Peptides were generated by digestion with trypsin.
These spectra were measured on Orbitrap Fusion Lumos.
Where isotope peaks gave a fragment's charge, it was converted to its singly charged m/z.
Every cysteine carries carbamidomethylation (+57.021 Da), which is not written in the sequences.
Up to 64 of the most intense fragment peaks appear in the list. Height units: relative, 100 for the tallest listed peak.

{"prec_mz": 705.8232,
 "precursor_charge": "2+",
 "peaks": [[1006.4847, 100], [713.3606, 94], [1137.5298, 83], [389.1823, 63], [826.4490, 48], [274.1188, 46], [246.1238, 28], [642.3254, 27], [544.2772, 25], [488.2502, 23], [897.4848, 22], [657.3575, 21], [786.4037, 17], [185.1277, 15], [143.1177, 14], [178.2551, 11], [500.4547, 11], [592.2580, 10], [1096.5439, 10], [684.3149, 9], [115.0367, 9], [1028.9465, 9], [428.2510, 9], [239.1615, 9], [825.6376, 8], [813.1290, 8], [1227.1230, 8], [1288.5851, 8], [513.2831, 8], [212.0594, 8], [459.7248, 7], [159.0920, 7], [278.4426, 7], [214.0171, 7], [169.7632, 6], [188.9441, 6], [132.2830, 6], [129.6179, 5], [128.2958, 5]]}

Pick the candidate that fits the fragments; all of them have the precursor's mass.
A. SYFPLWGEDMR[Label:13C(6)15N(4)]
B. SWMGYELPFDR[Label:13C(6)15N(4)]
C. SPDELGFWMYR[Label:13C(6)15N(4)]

Candidate B: SWMGYELPFDR[Label:13C(6)15N(4)].

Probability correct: 99%
Annotation: [(1006.48, "y8"), (1137.53, "y9"), (274.12, "b2"), (246.12, "a2"), (544.28, "y4"), (657.36, "y5"), (786.40, "y6"), (185.13, "y1"), (159.09, "immonium W")]